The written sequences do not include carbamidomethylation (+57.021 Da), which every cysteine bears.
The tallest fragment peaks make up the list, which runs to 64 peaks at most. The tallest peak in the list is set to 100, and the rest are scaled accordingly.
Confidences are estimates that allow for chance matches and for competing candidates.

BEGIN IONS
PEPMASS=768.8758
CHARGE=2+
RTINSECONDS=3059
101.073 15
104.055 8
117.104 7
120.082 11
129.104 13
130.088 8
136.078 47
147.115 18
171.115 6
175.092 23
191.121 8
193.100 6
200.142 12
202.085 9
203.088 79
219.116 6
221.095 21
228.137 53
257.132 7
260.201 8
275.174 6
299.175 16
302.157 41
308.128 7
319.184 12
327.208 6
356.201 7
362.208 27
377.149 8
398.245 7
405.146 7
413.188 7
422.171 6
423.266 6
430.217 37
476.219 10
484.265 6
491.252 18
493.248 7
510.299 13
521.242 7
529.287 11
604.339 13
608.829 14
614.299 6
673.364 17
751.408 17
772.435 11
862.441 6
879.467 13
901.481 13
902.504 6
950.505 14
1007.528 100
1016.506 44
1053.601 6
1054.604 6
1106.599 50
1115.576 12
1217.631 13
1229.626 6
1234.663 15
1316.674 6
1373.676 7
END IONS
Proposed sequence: YGSNVDEVYSYLK (0.99)
PTMs: none
Elemental formula: C70H101N15O24
Calculated monoisotopic mass: 1535.7144 Da
Precursor mass error: +14.7 ppm
Matched intensity: 28%
Backbone bonds with an ion: 12 of 12
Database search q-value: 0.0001
Species: Carnobacterium maltaromaticum
Measured neutral mass: 1535.737 Da
Residues the ladder does not order: none
Assigned peaks:
* 147.115 = y1
* 260.201 = y2
* 423.266 = y3
* 510.299 = y4
* 673.364 = y5
* 772.435 = y6
* 901.481 = y7
* 1016.506 = y8
* 1115.576 = y9
* 1229.626 = y10
* 1373.676 = y12
* 221.095 = b2
* 308.128 = b3
* 422.171 = b4
* 521.242 = b5
* 129.104 = y1-18
* 130.088 = y1-17
* 405.146 = b4-17
* 193.100 = a2
* 493.248 = a5
* 136.078 = imm. Y
Likely interfering peptide: MAVQVGAQFLESQK/2 at m/z 768.41, with b2 203.088, y2 275.174, b3 302.157, y3 362.208, b4 430.217, y4 491.252, b5 529.287, y5 604.339, y6 751.408, y7 879.467, y8 950.505, y9 1007.528, y10 1106.599, y11 1234.663

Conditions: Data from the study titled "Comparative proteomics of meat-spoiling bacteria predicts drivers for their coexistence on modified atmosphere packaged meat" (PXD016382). Digestion protease: trypsin. Fragmentation: HCD; instrument: Q Exactive HF-X.